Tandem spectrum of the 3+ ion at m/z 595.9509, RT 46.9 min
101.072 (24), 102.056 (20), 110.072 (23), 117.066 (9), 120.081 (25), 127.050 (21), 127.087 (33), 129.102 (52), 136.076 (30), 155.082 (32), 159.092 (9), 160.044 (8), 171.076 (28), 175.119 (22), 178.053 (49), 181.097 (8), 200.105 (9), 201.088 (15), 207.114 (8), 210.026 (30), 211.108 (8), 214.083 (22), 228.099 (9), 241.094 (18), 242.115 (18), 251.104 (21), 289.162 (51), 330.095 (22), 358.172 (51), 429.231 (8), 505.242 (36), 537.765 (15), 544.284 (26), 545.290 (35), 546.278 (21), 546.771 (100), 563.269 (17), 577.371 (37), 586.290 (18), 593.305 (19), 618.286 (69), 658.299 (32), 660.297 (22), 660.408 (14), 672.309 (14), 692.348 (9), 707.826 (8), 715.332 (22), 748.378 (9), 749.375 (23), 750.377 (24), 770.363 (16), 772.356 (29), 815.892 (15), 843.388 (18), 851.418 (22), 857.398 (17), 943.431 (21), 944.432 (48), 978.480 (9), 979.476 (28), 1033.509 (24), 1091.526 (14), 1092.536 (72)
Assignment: [Carbamidomethyl]-NSIAYM[Oxidation]DEETGNLKK (0.25); alternatively none of these (0.75)
Neutral mass: 1784.831 Da
Explained peaks:
y6: 660.408
y9 +DEE: 1033.509
y11^2 +YM[Oxidation]: 672.309
y12^2 +A: 707.826
y1-H2O: 129.102
b2-H2O: 241.094
imm. E: 102.056
imm. Y: 136.076

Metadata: Proteins were proteolysed with trypsin. MS used: Q Exactive.